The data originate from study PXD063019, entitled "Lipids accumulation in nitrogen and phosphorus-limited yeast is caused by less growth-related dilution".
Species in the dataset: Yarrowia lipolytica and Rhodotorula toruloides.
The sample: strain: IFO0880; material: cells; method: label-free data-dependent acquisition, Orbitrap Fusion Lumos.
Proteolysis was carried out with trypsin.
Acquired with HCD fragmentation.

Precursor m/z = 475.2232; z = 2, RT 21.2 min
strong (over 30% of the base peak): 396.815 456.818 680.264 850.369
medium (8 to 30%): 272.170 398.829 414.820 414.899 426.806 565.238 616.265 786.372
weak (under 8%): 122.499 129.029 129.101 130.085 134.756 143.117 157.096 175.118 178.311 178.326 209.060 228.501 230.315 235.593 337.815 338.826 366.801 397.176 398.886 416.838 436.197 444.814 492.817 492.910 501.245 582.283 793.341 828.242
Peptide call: VGIDENM[Oxidation]R
How sure: near certain, 99%
Elemental formula: C37H64N12O15S | Mass error: -1.7 ppm | Backbone bonds with an ion: 6 of 7 | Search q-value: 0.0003 | Precursor neutral mass: 948.432 Da | Order not fixed by the main ion series: N6-M7
Ions assigned: 129.101 (a2), 157.096 (b2), 175.118 (y1), 397.176 (y6 2+), 436.197 (y3), 565.238 (y4), 616.265 (y5-CH4SO), 680.264 (y5), 786.372 (y7-CH4SO), 793.341 (y6), 850.369 (y7)